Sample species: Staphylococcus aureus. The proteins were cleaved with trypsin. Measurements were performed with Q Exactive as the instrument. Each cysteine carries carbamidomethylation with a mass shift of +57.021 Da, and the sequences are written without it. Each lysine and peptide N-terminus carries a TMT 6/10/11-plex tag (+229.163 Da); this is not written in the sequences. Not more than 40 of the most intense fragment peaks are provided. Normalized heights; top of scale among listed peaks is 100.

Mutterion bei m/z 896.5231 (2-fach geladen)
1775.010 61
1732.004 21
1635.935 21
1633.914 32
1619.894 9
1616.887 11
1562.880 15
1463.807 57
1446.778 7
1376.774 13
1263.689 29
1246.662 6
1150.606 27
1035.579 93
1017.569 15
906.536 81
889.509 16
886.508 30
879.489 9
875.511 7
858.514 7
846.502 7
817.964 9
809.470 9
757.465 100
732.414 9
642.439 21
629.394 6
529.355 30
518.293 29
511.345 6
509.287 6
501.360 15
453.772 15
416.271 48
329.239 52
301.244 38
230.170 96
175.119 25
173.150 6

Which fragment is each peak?
y1+ 175.119, tag ion 230.170, a1+ 301.244, b1+ 329.239, b2+ 416.271, y5++ 453.772, a3+ 501.360, y6-H2O++ 509.287, b3-H2O+ 511.345, y6++ 518.293, b3+ 529.355, y3-NH3+ 629.394, b4+ 642.439, y10++ 732.414, b5+ 757.465, a6+ 858.514, b6+ 886.508, y5-NH3+ 889.509, y5+ 906.536, y6-H2O+ 1017.569, y6+ 1035.579, y7+ 1150.606, y8-NH3+ 1246.662, y8+ 1263.689, y9+ 1376.774, y10-NH3+ 1446.778, y10+ 1463.807

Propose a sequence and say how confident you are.
VSILDEPYNKR
Estimated confidence: 0.99

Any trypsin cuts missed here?
1, located after K10.

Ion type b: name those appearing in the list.
b1, b2, b3, b4, b5 and b6.

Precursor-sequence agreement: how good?
The calculated m/z is 896.5221, so the error is +1.1 ppm.

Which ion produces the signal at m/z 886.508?
m/z 886.508 is labelled b6+, which refers to the first 6 residues (VSILDE), charge 1+.